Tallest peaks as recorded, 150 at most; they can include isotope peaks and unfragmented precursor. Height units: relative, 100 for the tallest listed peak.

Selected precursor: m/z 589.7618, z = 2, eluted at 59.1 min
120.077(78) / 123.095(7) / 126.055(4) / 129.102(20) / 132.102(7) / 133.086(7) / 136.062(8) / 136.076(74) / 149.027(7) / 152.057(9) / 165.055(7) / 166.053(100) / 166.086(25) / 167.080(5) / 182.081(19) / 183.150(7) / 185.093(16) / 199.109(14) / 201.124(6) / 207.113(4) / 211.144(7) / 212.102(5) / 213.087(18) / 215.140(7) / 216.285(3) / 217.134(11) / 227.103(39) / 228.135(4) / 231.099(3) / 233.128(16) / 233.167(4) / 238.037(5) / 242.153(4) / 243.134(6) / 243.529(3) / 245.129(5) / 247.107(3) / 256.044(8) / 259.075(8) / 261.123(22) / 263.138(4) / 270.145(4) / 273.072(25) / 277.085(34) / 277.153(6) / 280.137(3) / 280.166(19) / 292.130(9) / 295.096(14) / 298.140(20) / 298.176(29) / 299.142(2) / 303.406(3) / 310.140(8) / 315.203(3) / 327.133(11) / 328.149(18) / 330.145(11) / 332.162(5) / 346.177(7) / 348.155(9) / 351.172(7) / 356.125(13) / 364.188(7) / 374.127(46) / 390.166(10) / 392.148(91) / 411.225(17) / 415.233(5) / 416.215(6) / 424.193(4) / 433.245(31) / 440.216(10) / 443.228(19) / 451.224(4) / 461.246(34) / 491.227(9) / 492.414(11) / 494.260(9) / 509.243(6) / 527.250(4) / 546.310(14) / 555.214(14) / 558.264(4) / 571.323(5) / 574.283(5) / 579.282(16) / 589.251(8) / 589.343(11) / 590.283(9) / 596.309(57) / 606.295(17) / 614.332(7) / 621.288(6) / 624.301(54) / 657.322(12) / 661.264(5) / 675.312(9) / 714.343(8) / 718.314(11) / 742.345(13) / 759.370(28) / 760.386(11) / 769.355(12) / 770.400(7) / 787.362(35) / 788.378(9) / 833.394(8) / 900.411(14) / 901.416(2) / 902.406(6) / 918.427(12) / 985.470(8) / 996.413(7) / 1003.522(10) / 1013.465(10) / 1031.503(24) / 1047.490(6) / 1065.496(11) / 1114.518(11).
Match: YPSLYYPEM[Oxidation] - 0.98
Monoisotopic mass: 1177.5002 Da
Protein: M-phase inducer phosphatase 2 (CDC25B, P30305)
Location: 511-519
Species: Homo sapiens
Residues the ladder does not order: Y1-P2
Explained peaks: Y immonium at 136.076, y(1) at 166.053, y(2)-CH4SO at 231.099, a(2) at 233.128, b(2) at 261.123, y(2)-H2O at 277.085, int(PSL-H2O) at 280.166, y(2) at 295.096, int(PSL) at 298.176, y(3)-CH4SO at 328.149, b(3)-H2O at 330.145, int(SLY-H2O) at 346.177, b(3) at 348.155, int(SLY) at 364.188, int(YPE) at 390.166, y(3) at 392.148, a(4) at 433.245, int(LYY) at 440.216, b(4)-H2O at 443.228, b(4) at 461.246, int(SLYY) at 527.250, y(4) at 555.214, a(5) at 596.309, b(5)-H2O at 606.295, b(5) at 624.301, a(6) at 759.370, b(6)-H2O at 769.355, b(6) at 787.362, a(8) at 985.470, b(8) at 1013.465

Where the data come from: The sample was obtained from Homo sapiens. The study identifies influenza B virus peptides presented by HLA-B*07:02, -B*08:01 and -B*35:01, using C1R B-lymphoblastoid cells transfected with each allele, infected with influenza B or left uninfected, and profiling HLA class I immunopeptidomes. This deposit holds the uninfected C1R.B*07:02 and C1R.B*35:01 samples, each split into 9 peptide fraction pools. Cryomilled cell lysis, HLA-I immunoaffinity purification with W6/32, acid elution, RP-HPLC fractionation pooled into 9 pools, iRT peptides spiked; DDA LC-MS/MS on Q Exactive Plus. Recorded for this sample: strain: C1R.B*35:01; material: B-lymphoblastoid cells; genotype: transfected with HLA-B*35:01; treatment: uninfected; extract: HLA class I peptides immunopurified with W6/32 antibody; fraction: pool 5. No digest: the peptides were measured without adding a protease.